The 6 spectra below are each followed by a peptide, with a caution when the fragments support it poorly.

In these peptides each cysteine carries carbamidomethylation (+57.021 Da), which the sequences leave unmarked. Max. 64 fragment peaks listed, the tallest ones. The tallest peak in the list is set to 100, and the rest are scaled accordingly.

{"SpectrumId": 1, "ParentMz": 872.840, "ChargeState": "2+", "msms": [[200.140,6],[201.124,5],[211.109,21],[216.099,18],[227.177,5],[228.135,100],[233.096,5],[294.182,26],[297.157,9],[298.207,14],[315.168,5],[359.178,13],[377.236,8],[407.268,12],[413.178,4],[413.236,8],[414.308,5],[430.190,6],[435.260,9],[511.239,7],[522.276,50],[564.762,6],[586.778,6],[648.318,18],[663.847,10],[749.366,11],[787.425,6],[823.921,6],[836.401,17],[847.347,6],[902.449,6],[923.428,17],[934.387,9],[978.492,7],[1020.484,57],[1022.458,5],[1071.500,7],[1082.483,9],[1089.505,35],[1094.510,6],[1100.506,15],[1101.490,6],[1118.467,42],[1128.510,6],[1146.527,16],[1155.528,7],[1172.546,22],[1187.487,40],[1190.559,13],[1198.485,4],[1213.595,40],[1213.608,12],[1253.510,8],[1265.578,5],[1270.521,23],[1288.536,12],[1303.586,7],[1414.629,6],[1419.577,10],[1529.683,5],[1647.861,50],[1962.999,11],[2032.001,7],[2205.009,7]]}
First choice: VQMTS(+79.97)PSSTGS(+79.97)PMFK (prob. 0.95)
Assigned peaks:
b2 228.135
y10-H3PO4 1020.484
y4 522.276
y10 1118.467
y11-H3PO4 1187.487
y2 294.182
b2-NH3 211.109
y6-H3PO4 648.318
y8-H3PO4 836.401
y9-H3PO4 923.428
b3 359.178
y12-H3PO4 1288.536
y7-H3PO4 749.366
y13-H3PO4 1419.577
y8 934.387
y7 847.347
a2 200.140
internal MT 233.096

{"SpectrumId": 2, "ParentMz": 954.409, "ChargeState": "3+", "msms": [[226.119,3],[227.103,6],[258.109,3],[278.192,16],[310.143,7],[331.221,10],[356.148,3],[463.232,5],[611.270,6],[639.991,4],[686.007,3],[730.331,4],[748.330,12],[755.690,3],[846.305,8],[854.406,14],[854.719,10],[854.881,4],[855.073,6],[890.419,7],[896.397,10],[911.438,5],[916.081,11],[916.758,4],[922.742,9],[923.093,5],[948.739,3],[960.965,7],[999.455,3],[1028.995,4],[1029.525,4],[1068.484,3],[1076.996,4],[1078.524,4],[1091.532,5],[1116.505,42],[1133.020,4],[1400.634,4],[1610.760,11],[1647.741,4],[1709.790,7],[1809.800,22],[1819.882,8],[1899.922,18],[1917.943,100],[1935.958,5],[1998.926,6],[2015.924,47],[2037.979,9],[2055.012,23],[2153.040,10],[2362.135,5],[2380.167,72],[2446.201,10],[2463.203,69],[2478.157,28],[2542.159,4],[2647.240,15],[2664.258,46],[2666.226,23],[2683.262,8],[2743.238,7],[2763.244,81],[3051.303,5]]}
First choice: S(+79.97)DTPEVHPPLPISQS(+79.97)PENESNDRR (prob. 0.50); SDT(+79.97)PEVHPPLPISQS(+79.97)PENESNDRR (prob. 0.25); S(+79.97)DTPEVHPPLPIS(+79.97)QSPENESNDRR (prob. 0.05); none of these (prob. 0.20)
The doubt is over which residue is modified.
Assigned peaks (first sequence):
y17-H3PO4 1917.943
y21-H3PO4 2380.167
y17 2015.924
y9 1116.505
y21 2478.157
y18-H3PO4 2055.012
b7-H3PO4 748.330
y14-H3PO4 1610.760
y2 331.221
b7 846.305
internal PE 227.103
b6-H3PO4 611.270
internal PEVH 463.232
y18 2+ 1076.996
b15-H3PO4 1647.741
y17-H2O 2+ 999.455
precursor-NH3 3+ 948.739
y18-NH3 2+ 1068.484

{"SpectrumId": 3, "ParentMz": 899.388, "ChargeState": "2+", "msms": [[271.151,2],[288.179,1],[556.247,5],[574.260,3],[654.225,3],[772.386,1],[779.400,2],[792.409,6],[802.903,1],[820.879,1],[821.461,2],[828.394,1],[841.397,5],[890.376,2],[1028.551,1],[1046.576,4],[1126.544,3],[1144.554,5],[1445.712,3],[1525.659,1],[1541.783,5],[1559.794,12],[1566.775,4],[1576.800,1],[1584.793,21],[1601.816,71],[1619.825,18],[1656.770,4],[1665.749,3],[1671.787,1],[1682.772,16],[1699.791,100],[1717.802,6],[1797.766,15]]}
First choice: RNS(+79.97)TDS(+79.97)RPVSVTYR (prob. 0.50); RNST(+79.97)DS(+79.97)RPVSVTYR (prob. 0.15); RNS(+79.97)TDSRPVS(+79.97)VTYR (prob. 0.10); RNS(+79.97)TDSRPVSVT(+79.97)YR (prob. 0.05); none of these (prob. 0.20)
The doubt is over which residue is modified.
Assigned peaks (first sequence):
precursor 1797.766
y9 1144.554
b5-H3PO4 556.247
y9-H3PO4 1046.576
y9-H2O 1126.544
b5 654.225
precursor-H2O 2+ 890.376
y7 821.461
b2 271.151
b13-H3PO4 1525.659

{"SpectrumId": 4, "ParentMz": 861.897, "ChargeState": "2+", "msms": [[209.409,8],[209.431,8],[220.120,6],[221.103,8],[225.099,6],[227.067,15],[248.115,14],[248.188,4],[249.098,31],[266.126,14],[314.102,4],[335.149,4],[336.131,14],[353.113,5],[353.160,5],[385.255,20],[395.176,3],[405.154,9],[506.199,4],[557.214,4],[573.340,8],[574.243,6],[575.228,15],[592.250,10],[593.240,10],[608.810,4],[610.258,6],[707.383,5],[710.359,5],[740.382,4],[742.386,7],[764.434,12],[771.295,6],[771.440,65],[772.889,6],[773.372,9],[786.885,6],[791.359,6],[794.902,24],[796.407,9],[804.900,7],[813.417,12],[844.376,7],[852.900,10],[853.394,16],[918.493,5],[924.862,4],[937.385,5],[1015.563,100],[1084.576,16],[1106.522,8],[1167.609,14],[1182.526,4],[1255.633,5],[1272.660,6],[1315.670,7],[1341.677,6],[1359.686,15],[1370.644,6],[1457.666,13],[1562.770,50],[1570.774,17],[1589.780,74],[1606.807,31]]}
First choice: QHSSTS(+79.97)PFPTSTPLR (prob. 0.95)
Assigned peaks:
y9 1015.563
y7 771.440
b2-NH3 249.098
y3 385.255
y10-H3PO4 1084.576
precursor-NH3 2+ 853.394
y13-H3PO4 1359.686
b2-H2O 248.115
b3-NH3 336.131
b2 266.126
y13 1457.666
precursor-H2O 2+ 852.900
y5 573.340
y12 1370.644
y12-H3PO4 1272.660
b6-H3PO4 610.258
internal HS 225.099
b3 353.160
b3-H2O 335.149

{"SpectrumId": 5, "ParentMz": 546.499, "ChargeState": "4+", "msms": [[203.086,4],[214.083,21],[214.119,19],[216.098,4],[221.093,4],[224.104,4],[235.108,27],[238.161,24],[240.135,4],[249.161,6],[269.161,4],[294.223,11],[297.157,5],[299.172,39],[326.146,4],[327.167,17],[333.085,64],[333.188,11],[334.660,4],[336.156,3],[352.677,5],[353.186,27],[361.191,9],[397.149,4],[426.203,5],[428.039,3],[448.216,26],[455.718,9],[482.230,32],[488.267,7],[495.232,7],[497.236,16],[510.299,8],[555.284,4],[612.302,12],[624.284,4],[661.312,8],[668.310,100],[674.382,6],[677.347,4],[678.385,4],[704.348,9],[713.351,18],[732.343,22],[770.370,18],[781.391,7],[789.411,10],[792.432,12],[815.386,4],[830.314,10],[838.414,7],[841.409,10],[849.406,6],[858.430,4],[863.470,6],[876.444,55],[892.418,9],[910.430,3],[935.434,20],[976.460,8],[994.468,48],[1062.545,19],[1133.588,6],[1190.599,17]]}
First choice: SQRYS(+79.97)GAYGASVSDEELKR (prob. 0.80); S(+79.97)QRYSGAYGASVSDEELKR (prob. 0.20)
The doubt is over which residue is modified.
Assigned peaks (first sequence):
y7 876.444
b7-H3PO4 732.343
y9 1062.545
y11 1190.599
y6 789.411
b7 830.314
y13-NH3 2+ 704.348
b6-H3PO4 661.312
y8 2+ 488.267
y10 1133.588
y5 674.382
b2 216.098
y12 2+ 677.347
y7-H2O 858.430

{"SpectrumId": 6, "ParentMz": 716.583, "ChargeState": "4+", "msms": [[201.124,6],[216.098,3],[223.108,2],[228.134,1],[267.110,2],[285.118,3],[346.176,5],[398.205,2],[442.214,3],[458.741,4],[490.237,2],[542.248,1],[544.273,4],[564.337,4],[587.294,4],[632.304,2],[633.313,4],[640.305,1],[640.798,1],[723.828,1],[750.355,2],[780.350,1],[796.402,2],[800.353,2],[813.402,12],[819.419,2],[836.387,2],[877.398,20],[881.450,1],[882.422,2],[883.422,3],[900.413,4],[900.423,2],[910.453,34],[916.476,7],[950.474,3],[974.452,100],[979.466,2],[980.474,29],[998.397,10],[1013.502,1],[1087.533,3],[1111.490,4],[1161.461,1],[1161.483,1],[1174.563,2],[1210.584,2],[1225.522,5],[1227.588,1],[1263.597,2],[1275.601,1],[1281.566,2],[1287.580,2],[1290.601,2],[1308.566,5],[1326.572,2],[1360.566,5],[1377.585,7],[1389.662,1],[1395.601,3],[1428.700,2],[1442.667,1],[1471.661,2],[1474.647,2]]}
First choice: LSYPPHSVS(+79.97)PTDINTSLPPM(+15.99)SSFHR (prob. 0.90); LSYPPHSVSPT(+79.97)DINTSLPPM(+15.99)SSFHR (prob. 0.05)
The doubt is over which residue is modified.
Assigned peaks (first sequence):
y8 974.452
y8-CH4SO 910.453
y7 877.398
y7-CH4SO 813.402
b2 201.124
b3-H2O 346.176
y5 633.313
y9 2+ 544.273
internal NT 216.098
b9-H3PO4 950.474
y9 1087.533
y3-NH3 442.214
b12-H3PO4 2+ 632.304
b12-H3PO4 1263.597
b13 1474.647
y10 1174.563
b15-H3PO4 2+ 796.402
b15-H2O 2+ 836.387
y12 1389.662
internal IN 228.134
y11 1275.601
y6 780.350
b23-H3PO4 2+ 1227.588
b8 881.450

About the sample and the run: Origin (species): Homo sapiens. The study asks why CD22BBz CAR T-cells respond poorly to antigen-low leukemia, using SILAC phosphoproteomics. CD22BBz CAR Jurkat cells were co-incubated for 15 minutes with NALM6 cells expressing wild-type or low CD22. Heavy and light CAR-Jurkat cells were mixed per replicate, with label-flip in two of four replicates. SDS/TCEP lysis, SP3 digestion with Lys-C/trypsin, TiO2 then Fe-NTA phosphopeptide enrichment, high-pH C18 fractionation into 12 concatenated fractions; SILAC (light/medium/heavy) analysed on Q Exactive HF-X. Digestion enzyme: trypsin. MS/MS acquired on Q Exactive HF-X. The peak lists were processed by MaxQuant, which moves fragments of known charge to their 1+ m/z.